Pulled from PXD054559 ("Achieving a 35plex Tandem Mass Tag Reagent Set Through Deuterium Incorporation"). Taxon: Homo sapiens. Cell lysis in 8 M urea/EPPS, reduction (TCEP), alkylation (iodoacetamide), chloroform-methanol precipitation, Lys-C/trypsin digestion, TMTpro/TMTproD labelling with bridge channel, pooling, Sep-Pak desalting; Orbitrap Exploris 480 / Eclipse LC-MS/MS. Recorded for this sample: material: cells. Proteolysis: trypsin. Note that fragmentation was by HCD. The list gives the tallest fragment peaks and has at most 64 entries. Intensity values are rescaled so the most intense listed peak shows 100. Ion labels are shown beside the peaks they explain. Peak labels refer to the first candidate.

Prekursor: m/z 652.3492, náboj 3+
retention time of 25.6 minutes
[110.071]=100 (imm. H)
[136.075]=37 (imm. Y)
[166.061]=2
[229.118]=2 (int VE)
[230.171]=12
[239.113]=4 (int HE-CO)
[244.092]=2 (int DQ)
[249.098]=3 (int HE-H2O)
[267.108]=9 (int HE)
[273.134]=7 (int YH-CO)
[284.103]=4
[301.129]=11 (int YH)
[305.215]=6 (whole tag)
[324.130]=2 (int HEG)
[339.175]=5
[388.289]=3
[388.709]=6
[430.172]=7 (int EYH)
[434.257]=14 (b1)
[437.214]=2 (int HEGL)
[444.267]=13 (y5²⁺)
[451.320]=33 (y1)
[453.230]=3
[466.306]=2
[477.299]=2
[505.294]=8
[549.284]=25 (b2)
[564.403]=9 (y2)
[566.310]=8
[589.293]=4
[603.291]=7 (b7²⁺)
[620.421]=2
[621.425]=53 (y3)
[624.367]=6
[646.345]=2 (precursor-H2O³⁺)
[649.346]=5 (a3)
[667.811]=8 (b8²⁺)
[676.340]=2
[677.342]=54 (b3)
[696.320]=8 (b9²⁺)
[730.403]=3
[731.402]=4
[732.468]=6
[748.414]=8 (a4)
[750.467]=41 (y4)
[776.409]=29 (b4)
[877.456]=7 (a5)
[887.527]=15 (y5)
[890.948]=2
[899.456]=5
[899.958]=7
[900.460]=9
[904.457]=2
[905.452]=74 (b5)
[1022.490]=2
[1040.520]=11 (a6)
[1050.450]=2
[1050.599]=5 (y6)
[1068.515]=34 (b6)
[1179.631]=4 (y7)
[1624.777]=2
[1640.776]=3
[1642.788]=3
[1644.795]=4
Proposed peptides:
#1 (tmtpro)-EDQVEYHEGLK(tmtpro), very high, 99%
Chemical formula: C74[13C]14H137N17[15N]4O28
Calculated monoisotopic mass: 1954.0293 Da
Taxon: Homo sapiens
Residues whose order the peaks leave open: none